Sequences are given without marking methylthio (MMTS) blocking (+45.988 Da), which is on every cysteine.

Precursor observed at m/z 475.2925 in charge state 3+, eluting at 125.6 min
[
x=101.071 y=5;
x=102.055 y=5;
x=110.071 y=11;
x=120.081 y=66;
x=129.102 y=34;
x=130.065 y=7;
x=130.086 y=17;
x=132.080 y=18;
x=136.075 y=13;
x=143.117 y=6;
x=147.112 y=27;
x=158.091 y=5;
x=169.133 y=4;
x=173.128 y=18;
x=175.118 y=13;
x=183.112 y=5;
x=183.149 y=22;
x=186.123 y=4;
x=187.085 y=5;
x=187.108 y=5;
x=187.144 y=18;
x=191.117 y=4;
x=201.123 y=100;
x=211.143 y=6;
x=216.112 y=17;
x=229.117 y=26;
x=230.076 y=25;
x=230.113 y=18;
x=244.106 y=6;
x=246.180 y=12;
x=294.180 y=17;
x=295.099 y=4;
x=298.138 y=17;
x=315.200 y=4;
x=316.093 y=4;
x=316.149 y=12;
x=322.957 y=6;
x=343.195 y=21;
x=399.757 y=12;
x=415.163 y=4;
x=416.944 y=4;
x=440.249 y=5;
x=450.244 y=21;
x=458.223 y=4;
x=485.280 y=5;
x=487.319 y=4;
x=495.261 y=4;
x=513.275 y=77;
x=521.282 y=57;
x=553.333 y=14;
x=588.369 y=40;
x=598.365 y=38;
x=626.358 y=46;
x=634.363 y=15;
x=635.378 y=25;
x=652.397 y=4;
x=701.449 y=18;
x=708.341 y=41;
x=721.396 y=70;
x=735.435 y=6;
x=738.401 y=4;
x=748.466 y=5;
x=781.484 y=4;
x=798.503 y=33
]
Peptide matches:
1. ERLNLPITQLVK - 0.99
Mods: none; Monoisotopic mass: 1422.8558 Da; Precursor error: -0.1 ppm; Intensity explained: 37%; Cleavages seen: 7 of 11; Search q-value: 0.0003; Protein match: Ubiquitin-activating enzyme E1 1 (UBA1, P22515); Residues: 976-987; Protein's organism: Saccharomyces cerevisiae; Measured neutral mass: 1422.856 Da; Order not shown by the fragments: E1-N4, Q9-L10
Fragment annotation:
- 513.275: b4
- 626.358: b5
- 588.369: y5
- 598.365: a5
- 129.102: y1-H2O
- 798.503: y7
- 147.112: y1
- 343.195: int ITQ
- 701.449: y6
- 130.086: y1-NH3
- 553.333: int PITQL
- 399.757: y7++
- 246.180: y2
- 440.249: int PITQ
- 102.055: a1
- 485.280: a4
- 101.071: immonium Q
- 487.319: y4
- 652.397: int PITQLV
- 781.484: y7-NH3
- 495.261: b4-H2O
- 191.117: b3-H2O++

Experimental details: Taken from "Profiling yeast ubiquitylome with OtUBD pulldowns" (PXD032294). Organism(s): Saccharomyces cerevisiae. The sample: material: whole cell lysate, affinity pulldown eluate; medium: YPD; time: mid-exponential phase. enzyme=trypsin. Recorded on Q Exactive.